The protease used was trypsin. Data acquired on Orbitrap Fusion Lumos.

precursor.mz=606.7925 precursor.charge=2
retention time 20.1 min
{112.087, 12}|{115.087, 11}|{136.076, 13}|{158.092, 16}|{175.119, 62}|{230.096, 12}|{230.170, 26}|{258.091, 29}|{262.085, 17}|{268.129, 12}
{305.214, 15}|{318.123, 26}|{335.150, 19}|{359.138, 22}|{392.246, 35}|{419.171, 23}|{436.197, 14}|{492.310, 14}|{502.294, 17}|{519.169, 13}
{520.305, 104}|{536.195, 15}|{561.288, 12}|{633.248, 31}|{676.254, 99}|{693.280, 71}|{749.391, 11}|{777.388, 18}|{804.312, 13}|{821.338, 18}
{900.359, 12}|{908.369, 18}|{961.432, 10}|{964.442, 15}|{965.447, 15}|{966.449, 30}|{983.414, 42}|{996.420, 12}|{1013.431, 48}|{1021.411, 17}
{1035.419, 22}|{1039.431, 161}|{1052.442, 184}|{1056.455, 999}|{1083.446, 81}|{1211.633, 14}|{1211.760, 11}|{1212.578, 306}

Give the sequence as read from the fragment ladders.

The precursor at m/z 606.7925 with charge 2+ has a neutral mass of 1211.570 Da.

Take water plus a proton (19.018) as the start and read the y series from the C-terminus:
y1 175.119: +156.101 = R
y2 335.150: +160.031 = C(+57.02)
y3 436.197: +101.047 = T
y5 693.280: +257.083 = a gap that could be C(+57.02) + P, or E + Q
y6 821.338: +128.058 = Q
The whole peptide (MH+) lies 391.24 above the last y ion, matching S with the terminal +304.21

b ladder from the N-terminus, baseline proton = 1.007:
b1 392.246: +391.239 = S with the terminal +304.21
b2 520.305: +128.059 = Q
b4 777.388: +257.083 = a gap that could be C(+57.02) + P, or E + Q
Mass difference, last b ion to MH+ minus H2O: 417.18 = a gap, left open

Reading, N- to C-terminus: [+304.2071]-SQ<257.083>TC[+57.0215]R (unresolved stretches are given as masses).

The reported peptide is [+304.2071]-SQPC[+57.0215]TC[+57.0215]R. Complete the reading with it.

Gap 257.083 -> PC[+57.0215] (257.083)
The peptide's calculated mass is 1211.571 Da.

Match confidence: very strong
Explained peaks: 1212.58 is p; 520.31 is b_2; 676.25 is y_5-NH3; 693.28 is y_5; 175.12 is y_1; 392.25 is b_1; 318.12 is y_2-NH3; 419.17 is y_3-NH3; 335.15 is y_2; 821.34 is y_6; 777.39 is b_4; 502.29 is b_2-H2O; 158.09 is y_1-NH3; 305.21 is cleaved tag; 492.31 is a_2; 436.20 is y_3; 804.31 is y_6-NH3; 112.09 is immonium R-NH3; 749.39 is a_4